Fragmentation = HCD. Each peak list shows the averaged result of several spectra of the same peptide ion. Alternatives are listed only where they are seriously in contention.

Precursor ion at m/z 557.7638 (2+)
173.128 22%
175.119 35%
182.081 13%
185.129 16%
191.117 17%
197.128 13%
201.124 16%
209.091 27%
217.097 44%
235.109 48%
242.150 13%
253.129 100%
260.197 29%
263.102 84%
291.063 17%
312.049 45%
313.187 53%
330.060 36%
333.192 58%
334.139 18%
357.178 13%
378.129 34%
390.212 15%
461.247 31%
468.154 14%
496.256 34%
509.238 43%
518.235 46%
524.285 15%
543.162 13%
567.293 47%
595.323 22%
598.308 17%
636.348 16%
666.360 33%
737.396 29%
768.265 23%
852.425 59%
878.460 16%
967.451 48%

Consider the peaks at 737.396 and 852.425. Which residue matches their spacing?
The gap amounts to 115.029; the matching residue is aspartate (D) at residue mass 115.027.

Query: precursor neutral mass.
1113.513 Da, where the mass equals 2 times (m/z − 1.00728).

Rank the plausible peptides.
FDDAVAYWK (99%)

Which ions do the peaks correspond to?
[(333.19, "y2+"), (496.26, "y3+"), (567.29, "y4+"), (666.36, "y5+"), (737.40, "y6+"), (852.43, "y7+"), (967.45, "y8+"), (263.10, "b2+"), (378.13, "b3+"), (235.11, "a2+"), (242.15, "internal-AVA"), (357.18, "internal-DAVA")]

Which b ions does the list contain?
b2 and b3.

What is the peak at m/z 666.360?
m/z 666.360 is y5+: the last 5 residues (VAYWK), charge 1+.

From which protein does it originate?
3-isopropylmalate dehydratase large subunit (leuC, P0A6A6), residues 255 to 263.